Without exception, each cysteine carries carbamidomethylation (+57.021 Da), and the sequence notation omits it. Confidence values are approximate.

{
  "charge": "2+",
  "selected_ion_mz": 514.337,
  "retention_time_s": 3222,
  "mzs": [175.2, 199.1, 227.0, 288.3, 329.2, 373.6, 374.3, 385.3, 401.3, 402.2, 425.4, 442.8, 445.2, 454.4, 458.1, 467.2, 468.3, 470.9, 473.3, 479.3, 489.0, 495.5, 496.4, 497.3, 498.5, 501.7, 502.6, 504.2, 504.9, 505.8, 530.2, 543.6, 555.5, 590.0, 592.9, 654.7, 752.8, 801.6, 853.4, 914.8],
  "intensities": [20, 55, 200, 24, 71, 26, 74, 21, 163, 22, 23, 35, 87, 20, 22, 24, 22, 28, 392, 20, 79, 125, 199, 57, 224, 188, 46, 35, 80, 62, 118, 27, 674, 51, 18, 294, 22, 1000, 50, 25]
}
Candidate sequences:
1. ILFVGPLLR (prob. 0.99)
Modifications: none | Molecular formula: C51H86N12O10 | Cleavages seen: 8 of 8 | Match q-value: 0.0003 | Protein match: Retrotransposon hot spot (RHS) protein, putative (3B10.5, Q584N8) | Stretches of unproven order: none
Annotated peaks: 175.2 is y1, 199.1 is a2, 227.0 is b2, 288.3 is y2, 374.3 is b3, 401.3 is y3, 402.2 is y3+i, 458.1 is y8(2+), 473.3 is b4, 498.5 is y4, 530.2 is b5, 555.5 is y5, 654.7 is y6, 801.6 is y7, 914.8 is y8

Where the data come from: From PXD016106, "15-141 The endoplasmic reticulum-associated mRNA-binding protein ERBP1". The material is from Trypanosoma brucei. The sample: material: bloodstream-form cells, affinity-purified protein complexes; extract: tandem affinity purification eluate. Proteolysis was carried out with trypsin. Mass spectrometer LTQ Orbitrap, fragmentation CID. Fragments were measured at unit resolution, so match them within 0.5 m/z.